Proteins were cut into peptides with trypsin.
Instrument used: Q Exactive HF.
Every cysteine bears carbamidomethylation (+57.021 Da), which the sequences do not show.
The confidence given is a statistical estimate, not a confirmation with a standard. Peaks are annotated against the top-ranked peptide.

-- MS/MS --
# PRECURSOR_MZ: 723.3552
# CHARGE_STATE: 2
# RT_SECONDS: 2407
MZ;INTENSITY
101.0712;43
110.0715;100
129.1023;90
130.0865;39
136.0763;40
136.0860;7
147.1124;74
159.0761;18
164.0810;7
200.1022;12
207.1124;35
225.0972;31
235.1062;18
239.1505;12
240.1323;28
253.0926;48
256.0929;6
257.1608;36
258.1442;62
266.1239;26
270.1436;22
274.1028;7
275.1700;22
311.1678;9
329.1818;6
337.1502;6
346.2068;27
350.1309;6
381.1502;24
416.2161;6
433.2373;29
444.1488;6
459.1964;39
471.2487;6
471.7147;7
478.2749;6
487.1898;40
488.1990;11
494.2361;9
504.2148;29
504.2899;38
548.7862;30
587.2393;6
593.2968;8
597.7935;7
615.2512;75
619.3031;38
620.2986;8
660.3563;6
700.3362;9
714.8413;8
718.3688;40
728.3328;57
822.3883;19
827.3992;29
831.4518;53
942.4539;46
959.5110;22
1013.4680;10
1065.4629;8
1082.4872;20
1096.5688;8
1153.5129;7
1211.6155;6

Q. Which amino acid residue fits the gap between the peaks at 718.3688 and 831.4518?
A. Observed 113.0830, residue mass 113.0841, matched to leucine or isoleucine (L/I).

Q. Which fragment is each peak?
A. y1 147.1124, y6 619.3031, y7 718.3688, y8 831.4518, y9 959.5110, y10 1096.5688, y10^2 548.7862, b2 235.1062, b3 350.1309, b4 487.1898, b5 615.2512, b6 728.3328, b7 827.3992, b8^2 471.7147, y1-18 129.1023, y1-17 130.0865, y9-18^2 471.2487, y11-17^2 597.7935, a2 207.1124, a4 459.1964, a6 700.3362, prec-17^2 714.8413, int(SA) 159.0761, int(DH-28) 225.0972, int(DH) 253.0926, int(HQ) 266.1239, int(DHQ) 381.1502, int(HQLV) 478.2749, int(DHQL) 494.2361, Q immonium 101.0712, H immonium 110.0715, Y immonium 136.0763

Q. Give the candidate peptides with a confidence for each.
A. AYDHQLVDQSAAK - firm